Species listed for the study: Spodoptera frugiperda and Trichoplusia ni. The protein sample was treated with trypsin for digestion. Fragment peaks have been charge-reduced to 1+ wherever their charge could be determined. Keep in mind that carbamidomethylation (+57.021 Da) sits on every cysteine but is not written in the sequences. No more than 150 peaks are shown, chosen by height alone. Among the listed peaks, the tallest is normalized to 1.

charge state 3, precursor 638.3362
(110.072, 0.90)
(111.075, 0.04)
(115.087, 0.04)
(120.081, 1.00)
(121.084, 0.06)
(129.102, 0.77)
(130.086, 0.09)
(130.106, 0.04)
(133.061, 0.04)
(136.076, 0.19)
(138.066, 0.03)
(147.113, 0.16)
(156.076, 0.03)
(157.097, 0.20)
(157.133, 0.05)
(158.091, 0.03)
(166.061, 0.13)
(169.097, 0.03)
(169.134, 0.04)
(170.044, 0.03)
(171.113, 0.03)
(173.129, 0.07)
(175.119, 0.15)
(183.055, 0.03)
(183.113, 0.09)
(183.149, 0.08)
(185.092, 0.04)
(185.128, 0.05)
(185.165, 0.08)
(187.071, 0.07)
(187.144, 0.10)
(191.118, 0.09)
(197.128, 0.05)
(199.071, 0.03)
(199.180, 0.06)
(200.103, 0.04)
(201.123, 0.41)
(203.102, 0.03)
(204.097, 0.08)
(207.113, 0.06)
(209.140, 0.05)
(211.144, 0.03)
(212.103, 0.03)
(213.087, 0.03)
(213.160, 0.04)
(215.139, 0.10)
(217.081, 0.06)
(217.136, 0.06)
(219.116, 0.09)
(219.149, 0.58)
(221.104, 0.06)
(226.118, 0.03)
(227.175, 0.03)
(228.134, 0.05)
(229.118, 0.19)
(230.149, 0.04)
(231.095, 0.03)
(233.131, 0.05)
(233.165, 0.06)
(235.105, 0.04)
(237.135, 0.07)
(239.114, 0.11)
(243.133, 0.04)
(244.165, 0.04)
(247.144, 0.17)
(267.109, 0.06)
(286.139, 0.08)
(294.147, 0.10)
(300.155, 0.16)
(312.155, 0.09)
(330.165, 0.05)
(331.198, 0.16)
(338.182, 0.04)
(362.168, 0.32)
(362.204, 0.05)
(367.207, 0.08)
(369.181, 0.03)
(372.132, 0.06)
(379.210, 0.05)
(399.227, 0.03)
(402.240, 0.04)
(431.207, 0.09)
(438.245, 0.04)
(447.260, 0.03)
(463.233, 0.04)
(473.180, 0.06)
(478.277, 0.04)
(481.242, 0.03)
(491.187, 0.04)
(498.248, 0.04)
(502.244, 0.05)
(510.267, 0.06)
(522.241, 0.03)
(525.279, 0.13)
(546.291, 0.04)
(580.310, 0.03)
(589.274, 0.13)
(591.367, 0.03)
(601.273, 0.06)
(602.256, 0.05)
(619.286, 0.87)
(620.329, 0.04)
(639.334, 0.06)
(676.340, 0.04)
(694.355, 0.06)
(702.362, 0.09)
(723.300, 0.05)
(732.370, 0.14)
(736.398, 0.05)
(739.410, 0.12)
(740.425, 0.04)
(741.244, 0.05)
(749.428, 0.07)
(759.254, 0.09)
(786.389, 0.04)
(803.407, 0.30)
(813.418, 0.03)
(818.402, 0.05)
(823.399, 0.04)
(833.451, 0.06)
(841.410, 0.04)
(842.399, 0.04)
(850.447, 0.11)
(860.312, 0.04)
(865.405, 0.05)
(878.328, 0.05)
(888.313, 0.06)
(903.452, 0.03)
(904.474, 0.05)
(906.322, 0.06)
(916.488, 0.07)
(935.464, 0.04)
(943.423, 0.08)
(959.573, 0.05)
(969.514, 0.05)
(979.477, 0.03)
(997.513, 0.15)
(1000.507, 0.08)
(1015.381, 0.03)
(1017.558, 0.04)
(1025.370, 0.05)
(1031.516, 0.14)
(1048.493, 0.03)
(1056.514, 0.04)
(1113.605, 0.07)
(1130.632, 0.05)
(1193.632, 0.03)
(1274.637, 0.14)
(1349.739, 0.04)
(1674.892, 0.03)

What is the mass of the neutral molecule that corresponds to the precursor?
From (m/z − 1.00728) × 3 we get 1911.987 Da.

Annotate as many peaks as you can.
immonium F = 120.081, immonium H = 110.072, a2 = 129.102, y7 = 803.407, b2 = 157.097, y1 = 147.113, b9 = 997.513, y5 = 589.274, y5-CH4SO = 525.279, y7-CH4SO = 739.410, b8 = 850.447, y2 = 294.147, y6 = 702.362, y3 = 431.207, y1-NH3 = 130.086, y3-CH4SO = 367.207, b3 = 286.139, y8 = 916.488, y10-CH4SO = 1113.605, immonium F M+1 = 121.084, b7 = 736.398, a9 = 969.514, y4 = 502.244, int(FLT) = 362.204, a2 M+1 = 130.106, y4-CH4SO = 438.245, immonium H M+1 = 111.075, y7-NH3 = 786.389, y2-CH4SO = 230.149, y12-CH4SO = 1349.739, int(THV) = 338.182, int(HVNF) = 498.248, b11-H2O = 1193.632, int(ELTH) = 481.242, b4 = 399.227

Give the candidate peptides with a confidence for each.
GVELTHVNFLTLSAHM(ox)K
How sure: very strong

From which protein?
Uncharacterized protein LOC118275279 (LOC118275279, A0A9R0DD59, Spodoptera frugiperda), residues 202 to 218; the same sequence is also encoded elsewhere (other genes: 1).

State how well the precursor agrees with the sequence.
The error is -0.5 ppm relative to the theoretical m/z of 638.3365.

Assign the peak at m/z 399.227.
Peak m/z 399.227 -> b4: the first 4 residues (GVEL), charge 1+.